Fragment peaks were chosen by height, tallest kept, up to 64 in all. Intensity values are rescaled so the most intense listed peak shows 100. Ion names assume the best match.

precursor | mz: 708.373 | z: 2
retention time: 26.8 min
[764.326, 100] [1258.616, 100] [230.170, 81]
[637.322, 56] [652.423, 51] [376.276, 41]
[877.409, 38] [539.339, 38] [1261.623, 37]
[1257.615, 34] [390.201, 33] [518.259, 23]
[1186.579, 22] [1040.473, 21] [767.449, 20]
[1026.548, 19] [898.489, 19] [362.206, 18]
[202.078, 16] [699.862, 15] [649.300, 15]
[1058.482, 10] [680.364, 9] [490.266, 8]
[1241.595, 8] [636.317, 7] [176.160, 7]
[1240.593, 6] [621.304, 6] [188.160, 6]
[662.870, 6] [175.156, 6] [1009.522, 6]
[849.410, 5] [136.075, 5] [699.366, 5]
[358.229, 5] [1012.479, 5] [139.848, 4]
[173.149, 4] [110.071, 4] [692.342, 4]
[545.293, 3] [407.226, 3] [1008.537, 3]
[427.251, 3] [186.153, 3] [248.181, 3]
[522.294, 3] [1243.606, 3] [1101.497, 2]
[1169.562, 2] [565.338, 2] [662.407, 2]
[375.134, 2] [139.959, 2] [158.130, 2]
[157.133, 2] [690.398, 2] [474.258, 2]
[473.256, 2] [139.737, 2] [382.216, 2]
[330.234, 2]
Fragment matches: 376.276 is y1 +K[+229.1629] | 539.339 is y2 +Y | 652.423 is y3 +I | 767.449 is y4 +D | 898.489 is y5 +M | 1026.548 is y6 +Q | 390.201 is b1 +[+229.1629]-C[+57.0215] | 518.259 is b2 +Q | 649.300 is b3 +M | 764.326 is b4 +D | 877.409 is b5 +I | 1040.473 is b6 +Y | 1008.537 is y6-H2O | 1009.522 is y6-NH3 | 362.206 is a1 | 490.266 is a2 | 621.304 is a3 | 849.410 is a5 | 1012.479 is a6 | 699.366 is precursor-H2O 2+ | 699.862 is precursor-NH3 2+ | 375.134 is internal-QMD | 136.075 is Imm-Y | 230.170 is intact tag
Peptide call: [+229.1629]-C[+57.0215]QMDIYK[+229.1629] (99%)
PTMs: a TMT 6/10/11-plex tag on the N-terminus, carbamidomethylation on C1 and a TMT 6/10/11-plex tag on K7
Calculated monoisotopic mass: 1414.7354 Da
Bonds covered: 6 of 6
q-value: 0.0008
Measured neutral mass: 1414.731 Da

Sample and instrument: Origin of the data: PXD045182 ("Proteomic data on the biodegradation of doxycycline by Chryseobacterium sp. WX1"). The sample analysed here came from Chryseobacterium sp. P567. The sample: strain: WX1; material: cells; time: 24 h; medium: doxycycline degradation medium. Digested with trypsin. How were the spectra acquired? On Orbitrap Exploris 480, using HCD.